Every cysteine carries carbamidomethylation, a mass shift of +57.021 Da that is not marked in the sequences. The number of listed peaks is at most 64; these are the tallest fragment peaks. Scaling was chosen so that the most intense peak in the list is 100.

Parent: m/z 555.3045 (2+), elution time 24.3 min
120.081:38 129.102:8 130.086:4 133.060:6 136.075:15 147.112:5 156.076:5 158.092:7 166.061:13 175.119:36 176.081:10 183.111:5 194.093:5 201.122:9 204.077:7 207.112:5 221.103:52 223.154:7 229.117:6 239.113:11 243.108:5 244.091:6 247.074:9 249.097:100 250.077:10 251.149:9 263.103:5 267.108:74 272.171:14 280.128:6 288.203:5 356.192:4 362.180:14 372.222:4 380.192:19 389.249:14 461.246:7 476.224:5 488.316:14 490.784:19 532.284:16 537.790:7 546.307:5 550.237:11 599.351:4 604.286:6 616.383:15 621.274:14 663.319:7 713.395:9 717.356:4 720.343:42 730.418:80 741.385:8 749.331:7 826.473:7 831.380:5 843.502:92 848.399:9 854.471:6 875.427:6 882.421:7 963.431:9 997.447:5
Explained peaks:
175.119 y1 +R
288.203 y2 +L
389.249 y3 +T
488.316 y4 +V
730.418 y6 +NQ
843.502 y7 +L
490.784 y8^2 +H
267.108 b2 +EH
380.192 b3 +L
158.092 y1-NH3
372.222 y3-NH3
599.351 y5-NH3
713.395 y6-NH3
826.473 y7-NH3
249.097 b2-H2O
362.180 b3-H2O
476.224 b4-H2O
604.286 b5-H2O
239.113 a2
183.111 VT-H2O internal
201.122 VT internal
223.154 HL-CO internal
243.108 NQ internal
251.149 HL internal
356.192 LNQ internal
Possible identities:
#1 EHLNQVTLR: confident
Mods: none; Precursor mass error: -4.0 ppm; Share of listed intensity explained: 57%; From protein: Tetratricopeptide repeat protein 12 (Ttc12, Q8BW49); Position in protein: 212-220; Organism: Mus musculus; Neutral mass: 1108.594 Da

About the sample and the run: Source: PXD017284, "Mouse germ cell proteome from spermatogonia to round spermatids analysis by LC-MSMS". The specimen is from Mus musculus. Recorded for this sample: material: male germ cells; time: round spermatids; fraction: fraction 1. For digestion, trypsin was used. Precursors were fragmented using HCD; instrument: Q Exactive HF.